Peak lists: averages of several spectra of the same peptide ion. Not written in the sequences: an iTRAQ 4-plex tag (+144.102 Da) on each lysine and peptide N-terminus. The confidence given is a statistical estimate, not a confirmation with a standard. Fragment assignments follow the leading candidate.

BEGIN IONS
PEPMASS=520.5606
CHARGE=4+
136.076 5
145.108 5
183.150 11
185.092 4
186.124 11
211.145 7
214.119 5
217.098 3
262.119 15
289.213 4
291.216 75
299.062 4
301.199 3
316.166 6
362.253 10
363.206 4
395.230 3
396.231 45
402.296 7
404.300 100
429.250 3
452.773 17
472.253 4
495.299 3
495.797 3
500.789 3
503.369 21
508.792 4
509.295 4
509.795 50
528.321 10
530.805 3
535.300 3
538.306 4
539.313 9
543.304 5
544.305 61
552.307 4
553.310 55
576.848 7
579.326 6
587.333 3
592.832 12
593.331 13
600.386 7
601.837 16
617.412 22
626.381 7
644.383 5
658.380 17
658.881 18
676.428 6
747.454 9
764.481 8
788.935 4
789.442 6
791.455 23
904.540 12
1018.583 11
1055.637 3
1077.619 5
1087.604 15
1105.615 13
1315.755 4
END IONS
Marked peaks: 291.22: y1 +K, 404.30: y2 +L, 503.37: y3 +V, 617.41: y4 +N, 764.48: y5 +F, 676.43: b4, 791.46: b5 +D, 396.23: b5 2+, 904.54: b6 +L, 452.77: b6 2+, 1018.58: b7 +N, 509.80: b7 2+, 1105.62: b8 +S, 553.31: b8 2+, 601.84: b9 2+ +P, 1315.76: b10 +L, 658.38: b10 2+, 788.94: b12 2+ +FN, 600.39: y4-NH3, 747.45: y5-NH3, 500.79: b7-H2O 2+, 1087.60: b8-H2O, 544.31: b8-H2O 2+, 592.83: b9-H2O 2+, 1077.62: a8, 183.15: int PL-CO, 185.09: int SP, 186.12: int NV-CO, 211.15: int PL, 214.12: int NV, 262.12: int FN, 472.25: int PLFN, 136.08: Y immonium, 145.11: cleaved tag, 593.33: b9-H2O 2+ isotope, 658.88: b10 2+ isotope, 789.44: b12 2+ isotope
Putative IDs:
* RYLVDLNSPLFNVLK [0.99]
Modifications: only the fixed ones
Elemental formula: C92[13C]6H159N23[15N]2O24
Monoisotopic mass: 2078.2132 Da
Matched intensity: 84%
Backbone bonds with an ion: 11 of 14
Order not shown by the fragments: R1-V4

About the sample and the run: Taxonomy: Plasmodium falciparum. Note that fragmentation was by HCD.